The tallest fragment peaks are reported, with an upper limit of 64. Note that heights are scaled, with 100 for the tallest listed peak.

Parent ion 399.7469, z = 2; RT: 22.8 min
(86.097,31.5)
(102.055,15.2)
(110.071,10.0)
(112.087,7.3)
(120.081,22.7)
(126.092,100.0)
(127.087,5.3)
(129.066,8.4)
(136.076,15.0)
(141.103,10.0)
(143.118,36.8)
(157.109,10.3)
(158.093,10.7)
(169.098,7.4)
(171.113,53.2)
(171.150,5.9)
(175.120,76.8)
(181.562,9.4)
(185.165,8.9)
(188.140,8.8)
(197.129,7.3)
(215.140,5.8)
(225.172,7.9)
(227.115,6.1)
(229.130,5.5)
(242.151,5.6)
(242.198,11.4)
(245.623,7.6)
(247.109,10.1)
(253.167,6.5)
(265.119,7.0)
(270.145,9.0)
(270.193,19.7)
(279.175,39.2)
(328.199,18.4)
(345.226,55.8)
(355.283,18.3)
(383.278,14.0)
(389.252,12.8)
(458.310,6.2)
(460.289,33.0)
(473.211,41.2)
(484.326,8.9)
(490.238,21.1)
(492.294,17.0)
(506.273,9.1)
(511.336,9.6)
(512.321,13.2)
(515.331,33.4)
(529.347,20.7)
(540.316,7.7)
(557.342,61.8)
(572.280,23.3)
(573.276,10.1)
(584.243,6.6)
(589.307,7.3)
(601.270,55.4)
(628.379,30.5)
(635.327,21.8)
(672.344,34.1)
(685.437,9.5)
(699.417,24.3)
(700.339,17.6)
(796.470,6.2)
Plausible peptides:
1. VAAPATLR | 0.99
Modified residues: none
Chemical formula: C35H63N11O10
Mass error: +4.1 ppm
Bonds covered: 6 of 7
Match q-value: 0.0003
Protein match: Serine/threonine-protein kinase KIN2 (KIN2, P13186)
Peaks accounted for: {"immonium L/I": 86.097, "immonium R-NH3": 112.087, "a2+": 143.118, "y1-H2O+": 157.109, "y1-NH3+": 158.093, "b2+": 171.113, "y1+": 175.120, "b3+": 242.151, "PAT internal": 270.145, "y2-H2O+": 270.193, "y5++": 279.175, "y3+": 389.252, "y4+": 460.289, "y5-NH3+": 540.316, "y5+": 557.342, "y6+": 628.379, "y7+": 699.417}

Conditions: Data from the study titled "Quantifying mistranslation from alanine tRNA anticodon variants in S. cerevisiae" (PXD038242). The sample is from Saccharomyces cerevisiae. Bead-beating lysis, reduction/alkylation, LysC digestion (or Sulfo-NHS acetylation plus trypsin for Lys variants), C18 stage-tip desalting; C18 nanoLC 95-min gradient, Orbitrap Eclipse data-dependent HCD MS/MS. The peptides come from proteins digested with trypsin. Precursors were fragmented using HCD; instrument: Orbitrap Eclipse.